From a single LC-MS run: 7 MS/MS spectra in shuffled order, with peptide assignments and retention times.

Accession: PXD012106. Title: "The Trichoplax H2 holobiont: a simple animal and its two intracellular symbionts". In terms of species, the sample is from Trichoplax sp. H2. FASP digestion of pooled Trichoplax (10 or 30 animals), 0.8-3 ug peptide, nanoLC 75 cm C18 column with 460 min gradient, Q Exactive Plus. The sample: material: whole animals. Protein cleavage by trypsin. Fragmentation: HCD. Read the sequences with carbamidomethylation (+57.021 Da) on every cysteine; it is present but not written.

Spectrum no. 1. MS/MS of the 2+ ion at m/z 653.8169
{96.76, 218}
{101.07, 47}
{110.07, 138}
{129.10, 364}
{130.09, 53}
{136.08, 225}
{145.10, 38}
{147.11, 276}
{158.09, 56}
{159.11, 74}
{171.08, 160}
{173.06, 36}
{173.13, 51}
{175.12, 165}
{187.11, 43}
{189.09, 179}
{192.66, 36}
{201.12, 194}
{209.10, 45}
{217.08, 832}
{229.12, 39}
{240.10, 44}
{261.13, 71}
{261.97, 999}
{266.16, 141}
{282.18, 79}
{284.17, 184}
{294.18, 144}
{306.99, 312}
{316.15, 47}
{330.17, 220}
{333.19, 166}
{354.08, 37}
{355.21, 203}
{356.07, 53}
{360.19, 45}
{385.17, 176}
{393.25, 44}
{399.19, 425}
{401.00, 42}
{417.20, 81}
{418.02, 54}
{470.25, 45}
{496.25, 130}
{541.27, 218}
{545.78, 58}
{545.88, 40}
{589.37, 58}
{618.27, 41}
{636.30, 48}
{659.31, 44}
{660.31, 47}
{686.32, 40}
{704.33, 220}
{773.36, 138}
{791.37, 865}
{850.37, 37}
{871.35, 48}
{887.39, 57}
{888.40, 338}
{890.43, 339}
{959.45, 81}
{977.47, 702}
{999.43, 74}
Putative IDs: {"TDISVSYADAHK": "firm, 99%"}
Assignments: y7 = 791.37; b2 = 217.08; y9 = 977.47; b4-H2O = 399.19; y1-H2O = 129.10; y8 = 890.43; y1 = 147.11; Imm-Y = 136.08; b3 = 330.17; y6 = 704.33; y5 = 541.27; y3 = 355.21; internal-IS = 201.12; y2 = 284.17; a2 = 189.09; y2-H2O = 266.16; y7-H2O = 773.36; Imm-H = 110.07; b4 = 417.20; y9-H2O = 959.45; internal-SV-CO = 159.11; y10^2+ = 545.78; y1-NH3 = 130.09; internal-IS-CO = 173.13; internal-AH = 209.10; internal-SV = 187.11; y6-H2O = 686.32; internal-DI = 229.12
Retention time: 78.0 min

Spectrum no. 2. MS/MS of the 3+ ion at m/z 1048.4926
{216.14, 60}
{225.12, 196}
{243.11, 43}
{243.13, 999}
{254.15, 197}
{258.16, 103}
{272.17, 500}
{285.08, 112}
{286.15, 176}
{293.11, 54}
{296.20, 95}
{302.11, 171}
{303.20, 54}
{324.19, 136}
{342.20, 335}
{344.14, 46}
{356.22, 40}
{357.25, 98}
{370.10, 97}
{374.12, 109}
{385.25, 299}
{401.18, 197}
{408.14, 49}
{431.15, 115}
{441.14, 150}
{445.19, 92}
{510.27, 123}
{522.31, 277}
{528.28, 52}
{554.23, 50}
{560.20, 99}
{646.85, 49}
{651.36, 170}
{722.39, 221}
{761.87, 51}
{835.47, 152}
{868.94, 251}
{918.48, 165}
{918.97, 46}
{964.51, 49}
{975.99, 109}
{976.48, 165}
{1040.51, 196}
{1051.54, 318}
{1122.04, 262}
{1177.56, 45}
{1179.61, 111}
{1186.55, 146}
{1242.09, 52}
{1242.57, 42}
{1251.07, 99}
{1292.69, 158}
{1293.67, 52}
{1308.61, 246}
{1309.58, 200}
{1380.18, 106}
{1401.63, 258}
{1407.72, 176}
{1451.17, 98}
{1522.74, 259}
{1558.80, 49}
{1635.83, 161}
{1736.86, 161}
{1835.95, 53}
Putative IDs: {"EIVWDEEYEDVTLDDLQSELAEHLPR": "firm, 99%"}
Assignments: b2 = 243.13; y2 = 272.17; b3 = 342.20; y9 = 1051.54; y3 = 385.25; y4 = 522.31; y19^2+ = 1122.04; y13 = 1522.74; y23^2+ = 1401.63; y15^2+ = 868.94; y22^2+ = 1308.61; y6 = 722.39; internal-VWD = 401.18; b2-H2O = 225.12; y18^2+ = 1040.51; internal-VW = 286.15; y12 = 1407.72; internal-WD = 302.11; y5 = 651.36; y16^2+ = 918.48; y17^2+ M+1 = 976.48; y14 = 1635.83; y15 = 1736.86; y11 = 1292.69; y7 = 835.47; y20^2+ = 1186.55; b3-H2O = 324.19; b4-H2O = 510.27; internal-WDE = 431.15; y10 = 1179.61; internal-DEE = 374.12; y17^2+ = 975.99; internal-VW-CO = 258.16; internal-WDEE = 560.20; y21^2+ = 1251.07; y24^2+ = 1451.17; internal-EDVT = 445.19; internal-EY = 293.11; y16 = 1835.95; b4 = 528.28; y21-H2O^2+ = 1242.09; y13^2+ = 761.87; y8 = 964.51; internal-YED = 408.14; y11^2+ = 646.85; internal-EDV = 344.14; y20-H2O^2+ = 1177.56; y21-NH3^2+ = 1242.57
Retention time: 414.3 min

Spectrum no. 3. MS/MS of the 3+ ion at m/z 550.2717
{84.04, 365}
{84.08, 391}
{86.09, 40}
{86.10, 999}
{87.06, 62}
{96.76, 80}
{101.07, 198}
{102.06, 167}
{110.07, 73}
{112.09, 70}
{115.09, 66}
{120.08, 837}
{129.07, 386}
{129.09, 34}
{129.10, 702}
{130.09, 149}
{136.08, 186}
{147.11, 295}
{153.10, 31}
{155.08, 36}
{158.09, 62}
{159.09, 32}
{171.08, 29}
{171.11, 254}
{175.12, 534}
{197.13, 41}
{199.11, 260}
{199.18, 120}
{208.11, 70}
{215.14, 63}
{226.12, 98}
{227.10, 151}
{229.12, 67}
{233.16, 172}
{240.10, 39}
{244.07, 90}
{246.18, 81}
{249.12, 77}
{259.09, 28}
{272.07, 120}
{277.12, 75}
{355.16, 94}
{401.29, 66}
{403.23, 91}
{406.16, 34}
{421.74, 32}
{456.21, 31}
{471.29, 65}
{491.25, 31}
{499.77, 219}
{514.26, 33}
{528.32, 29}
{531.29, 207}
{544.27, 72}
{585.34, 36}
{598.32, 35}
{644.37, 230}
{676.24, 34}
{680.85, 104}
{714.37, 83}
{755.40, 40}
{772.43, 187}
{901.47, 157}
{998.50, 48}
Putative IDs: {"QCFEELKENPQVK": "firm, 99%"}
Assignments: Imm-L/I = 86.10; Imm-F = 120.08; y1-H2O = 129.10; Imm-K-NH3 = 84.08; Imm-E-H2O = 84.04; y1 = 147.11; a1 = 101.07; Imm-E = 102.06; y1-NH3 = 130.09; b2-NH3 = 272.07; y11^2+ = 680.85; y6 = 714.37; y2 = 246.18; precursor-H2O^3+ = 544.27; y4 = 471.29; Imm-N = 87.06; y5 = 585.34; y10-H2O^2+ = 598.32; internal-FEE = 406.16; b5-H2O = 676.24; y7^2+ = 421.74
Retention time: 91.1 min

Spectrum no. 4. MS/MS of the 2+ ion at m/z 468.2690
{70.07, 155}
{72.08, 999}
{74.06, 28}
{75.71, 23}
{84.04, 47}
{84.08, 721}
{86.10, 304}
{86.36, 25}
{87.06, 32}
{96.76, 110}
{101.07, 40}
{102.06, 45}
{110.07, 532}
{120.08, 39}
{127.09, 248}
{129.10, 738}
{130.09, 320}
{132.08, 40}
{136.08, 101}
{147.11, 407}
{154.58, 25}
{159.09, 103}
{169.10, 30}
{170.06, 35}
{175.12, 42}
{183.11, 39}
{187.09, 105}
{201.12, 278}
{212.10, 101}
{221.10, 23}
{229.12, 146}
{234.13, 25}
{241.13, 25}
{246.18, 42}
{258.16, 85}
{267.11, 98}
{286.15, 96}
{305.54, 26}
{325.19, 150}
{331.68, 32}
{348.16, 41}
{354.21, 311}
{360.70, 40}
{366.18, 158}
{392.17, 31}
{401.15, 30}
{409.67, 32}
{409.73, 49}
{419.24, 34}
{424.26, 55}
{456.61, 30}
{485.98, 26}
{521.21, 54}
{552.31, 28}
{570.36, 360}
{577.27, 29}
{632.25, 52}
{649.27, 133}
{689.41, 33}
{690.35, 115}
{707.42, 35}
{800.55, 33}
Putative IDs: {"VEHPNIVK": "firm, 99%"}
Assignments: Imm-V = 72.08; y1-H2O = 129.10; Imm-K-NH3 = 84.08; Imm-H = 110.07; y1 = 147.11; y5 = 570.36; y1-NH3 = 130.09; y6^2+ = 354.21; Imm-L/I = 86.10; a2 = 201.12; b3 = 366.18; Imm-P = 70.07; internal-PNI = 325.19; b2 = 229.12; b6 = 690.35; internal-PN = 212.10; internal-EH = 267.11; internal-PNIV = 424.26; y7-H2O^2+ = 409.73; Imm-E-H2O = 84.04; Imm-E = 102.06; y2 = 246.18; b3-H2O = 348.16; y6 = 707.42; Imm-N = 87.06; b5 = 577.27
Retention time: 48.7 min

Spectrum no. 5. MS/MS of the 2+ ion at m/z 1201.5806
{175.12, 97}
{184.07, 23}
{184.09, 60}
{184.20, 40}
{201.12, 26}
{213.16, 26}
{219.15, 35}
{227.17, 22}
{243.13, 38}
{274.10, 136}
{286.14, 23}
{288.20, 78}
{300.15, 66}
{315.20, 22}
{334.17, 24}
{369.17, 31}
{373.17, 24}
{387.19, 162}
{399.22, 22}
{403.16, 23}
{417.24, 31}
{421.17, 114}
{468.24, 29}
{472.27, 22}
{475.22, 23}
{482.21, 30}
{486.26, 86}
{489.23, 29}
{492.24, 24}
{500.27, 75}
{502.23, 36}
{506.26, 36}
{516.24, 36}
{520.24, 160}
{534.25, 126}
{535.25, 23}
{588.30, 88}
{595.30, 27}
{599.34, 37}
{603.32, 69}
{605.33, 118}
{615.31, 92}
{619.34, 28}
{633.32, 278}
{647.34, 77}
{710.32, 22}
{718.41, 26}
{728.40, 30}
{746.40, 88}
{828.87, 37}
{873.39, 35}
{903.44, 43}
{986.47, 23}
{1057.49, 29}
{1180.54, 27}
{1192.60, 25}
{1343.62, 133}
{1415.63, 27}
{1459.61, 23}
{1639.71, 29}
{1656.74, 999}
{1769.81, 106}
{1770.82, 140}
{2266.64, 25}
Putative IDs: {"VFSGEIIPTDYNYNWWELR": "firm, 99%"}
Assignments: y12 = 1656.74; b6 = 633.32; internal-SGEI = 387.19; b5 = 520.24; y13 M+1 = 1770.82; internal-SGE = 274.10; y9 = 1343.62; a6 = 605.33; internal-FSGE = 421.17; y13 = 1769.81; y1 = 175.12; b6-H2O = 615.31; b7 = 746.40; y2 = 288.20; y4 = 603.32; internal-GEI = 300.15; y6 = 903.44; internal-EI = 243.13; y12^2+ = 828.87; b5-H2O = 502.23; a2 = 219.15; y3 = 417.24; b7-H2O = 728.40; y12-NH3 = 1639.71; y8 = 1180.54; a7 = 718.41; b3 = 334.17; a5 = 492.24; internal-II = 227.17
Retention time: 407.5 min

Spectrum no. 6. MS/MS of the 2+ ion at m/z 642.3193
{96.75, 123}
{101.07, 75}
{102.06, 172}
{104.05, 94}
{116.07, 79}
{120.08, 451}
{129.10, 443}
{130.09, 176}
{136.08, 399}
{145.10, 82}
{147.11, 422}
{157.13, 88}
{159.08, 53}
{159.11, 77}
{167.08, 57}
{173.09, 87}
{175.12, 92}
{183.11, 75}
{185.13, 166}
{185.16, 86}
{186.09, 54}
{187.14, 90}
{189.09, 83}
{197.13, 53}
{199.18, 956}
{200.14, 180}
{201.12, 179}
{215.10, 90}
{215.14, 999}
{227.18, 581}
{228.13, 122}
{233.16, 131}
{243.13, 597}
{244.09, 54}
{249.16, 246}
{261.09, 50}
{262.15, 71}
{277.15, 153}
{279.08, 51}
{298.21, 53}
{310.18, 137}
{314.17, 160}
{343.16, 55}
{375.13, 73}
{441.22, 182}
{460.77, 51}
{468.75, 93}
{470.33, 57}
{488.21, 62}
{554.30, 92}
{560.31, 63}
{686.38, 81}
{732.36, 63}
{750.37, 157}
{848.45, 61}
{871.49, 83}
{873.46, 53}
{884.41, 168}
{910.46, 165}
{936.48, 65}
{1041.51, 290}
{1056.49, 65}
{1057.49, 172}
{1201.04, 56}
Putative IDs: {"IEMENIIMYK": "firm, 99%"}
Assignments: a2 = 215.14; b2 = 243.13; y1-H2O = 129.10; y1 = 147.11; Imm-Y = 136.08; y8 = 1041.51; y3 = 441.22; y1-NH3 = 130.09; Imm-E = 102.06; y7 = 910.46; y2 = 310.18; Imm-M = 104.05; y4 = 554.30; internal-MEN = 375.13; internal-MENI = 488.21
Retention time: 223.5 min

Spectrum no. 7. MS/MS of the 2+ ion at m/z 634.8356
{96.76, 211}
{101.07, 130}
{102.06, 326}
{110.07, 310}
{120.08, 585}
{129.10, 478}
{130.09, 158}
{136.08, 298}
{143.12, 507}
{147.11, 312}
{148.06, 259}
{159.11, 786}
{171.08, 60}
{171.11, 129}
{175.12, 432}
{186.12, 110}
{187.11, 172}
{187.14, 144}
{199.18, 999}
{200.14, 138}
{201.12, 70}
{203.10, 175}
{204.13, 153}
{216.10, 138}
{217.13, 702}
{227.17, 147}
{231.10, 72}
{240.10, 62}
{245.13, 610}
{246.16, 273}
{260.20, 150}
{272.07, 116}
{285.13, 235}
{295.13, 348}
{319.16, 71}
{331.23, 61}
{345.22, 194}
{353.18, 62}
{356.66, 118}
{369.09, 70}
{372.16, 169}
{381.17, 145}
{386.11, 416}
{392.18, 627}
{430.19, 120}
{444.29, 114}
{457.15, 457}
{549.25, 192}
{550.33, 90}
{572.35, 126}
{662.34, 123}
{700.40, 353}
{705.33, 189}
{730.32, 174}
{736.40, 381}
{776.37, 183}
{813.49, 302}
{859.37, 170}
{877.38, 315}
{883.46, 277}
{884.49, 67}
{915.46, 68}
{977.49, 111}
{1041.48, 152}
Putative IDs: {"GLNTFGEYVIR": "firm, 99%"}
Assignments: Imm-F = 120.08; a2 = 143.12; y1 = 175.12; y6 = 736.40; Imm-E = 102.06; Imm-Y = 136.08; y7 = 883.46; b2 = 171.11; y4 = 550.33
Likely interfering peptide: SVYAHFPINVNITEDGK (3+, m/z 635.32): y1 = 147.11; b2 = 187.11; y2 = 204.13; y3 = 319.16; y5 = 549.25; y6 = 662.34; b6 = 705.33
Retention time: 215.8 min